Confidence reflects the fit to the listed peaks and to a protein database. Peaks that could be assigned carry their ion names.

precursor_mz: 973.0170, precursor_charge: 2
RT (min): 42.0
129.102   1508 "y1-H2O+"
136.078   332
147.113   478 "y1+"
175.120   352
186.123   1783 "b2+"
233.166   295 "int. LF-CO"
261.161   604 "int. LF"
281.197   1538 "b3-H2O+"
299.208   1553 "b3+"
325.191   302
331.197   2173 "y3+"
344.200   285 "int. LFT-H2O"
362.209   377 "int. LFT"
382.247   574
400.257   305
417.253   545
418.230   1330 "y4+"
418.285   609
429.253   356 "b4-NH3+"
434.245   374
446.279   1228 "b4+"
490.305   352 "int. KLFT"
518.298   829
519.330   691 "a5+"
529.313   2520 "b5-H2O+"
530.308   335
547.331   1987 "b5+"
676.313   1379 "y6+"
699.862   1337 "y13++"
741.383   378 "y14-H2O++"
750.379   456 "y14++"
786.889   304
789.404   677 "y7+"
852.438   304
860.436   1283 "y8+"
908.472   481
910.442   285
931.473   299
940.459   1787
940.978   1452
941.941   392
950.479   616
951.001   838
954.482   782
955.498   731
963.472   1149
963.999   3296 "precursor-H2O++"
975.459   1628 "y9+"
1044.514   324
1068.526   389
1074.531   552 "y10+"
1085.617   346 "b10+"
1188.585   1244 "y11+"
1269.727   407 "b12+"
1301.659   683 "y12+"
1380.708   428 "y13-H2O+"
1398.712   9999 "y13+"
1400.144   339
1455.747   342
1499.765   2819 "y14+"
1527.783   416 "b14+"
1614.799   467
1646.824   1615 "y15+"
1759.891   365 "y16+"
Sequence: GKLFTPLNVDAIEESPSK
Probability: 0.99
Chemical formula: C87H141N21O29
Calculated monoisotopic mass: 1944.0204 Da
Precursor mass error: -0.5 ppm
Measured neutral mass: 1944.019 Da
Order not fixed by the main ion series: G1-K2, P16-S17

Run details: Recorded for this sample: run type: standard. Tandem mass spectra were obtained by HCD. Origin: chemical peptide synthesis.